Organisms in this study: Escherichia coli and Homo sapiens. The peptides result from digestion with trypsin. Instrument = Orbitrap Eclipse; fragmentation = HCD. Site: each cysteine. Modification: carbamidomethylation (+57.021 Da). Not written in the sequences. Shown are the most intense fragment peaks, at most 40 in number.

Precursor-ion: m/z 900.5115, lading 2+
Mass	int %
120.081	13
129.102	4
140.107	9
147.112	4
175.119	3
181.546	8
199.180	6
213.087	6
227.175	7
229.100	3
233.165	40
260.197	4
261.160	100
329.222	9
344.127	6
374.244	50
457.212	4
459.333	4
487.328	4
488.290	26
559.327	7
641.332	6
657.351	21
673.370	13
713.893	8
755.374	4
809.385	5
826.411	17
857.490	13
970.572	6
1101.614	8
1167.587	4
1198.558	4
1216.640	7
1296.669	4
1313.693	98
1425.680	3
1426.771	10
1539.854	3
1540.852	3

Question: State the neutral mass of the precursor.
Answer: 1799.008 Da; that is (m/z − 1.00728) times 2.

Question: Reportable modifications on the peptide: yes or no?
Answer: Yes: propionylation on K9.

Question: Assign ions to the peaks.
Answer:
m/z 147.112: y1+
m/z 260.197: y2+
m/z 488.290: y4+
m/z 559.327: y5+
m/z 673.370: y6+
m/z 857.490: y7+
m/z 970.572: y8+
m/z 1101.614: y9+
m/z 1216.640: y10+
m/z 1313.693: y11+
m/z 657.351: y11++
m/z 1426.771: y12+
m/z 713.893: y12++
m/z 1539.854: y13+
m/z 261.160: b2+
m/z 374.244: b3+
m/z 487.328: b4+
m/z 129.102: y1-H2O+
m/z 1296.669: y11-NH3+
m/z 233.165: a2+
m/z 459.333: a4+
m/z 199.180: internal LI-CO
m/z 213.087: internal PD
m/z 227.175: internal LI
m/z 229.100: internal PM
m/z 344.127: internal PDM
m/z 457.212: internal LPDM
m/z 641.332: internal PDMLK[Propionyl]
m/z 755.374: internal PDMLK[Propionyl]N
m/z 120.081: imm(F)
m/z 1540.852: y13+ isotope

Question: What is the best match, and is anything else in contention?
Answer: FLILPDMLK[Propionyl]NAPMLK - 90%

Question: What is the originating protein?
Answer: Small nuclear ribonucleoprotein Sm D3 (SNRPD3, P62318, Homo sapiens), residues 70 to 84.

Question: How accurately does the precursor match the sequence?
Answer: The computed m/z is 900.5117; the error is therefore -0.3 ppm.

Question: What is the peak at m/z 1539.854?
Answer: Peak at m/z 1539.854, assigned y13+: the last 13 residues (ILPDMLKNAPMLK), charge 1+.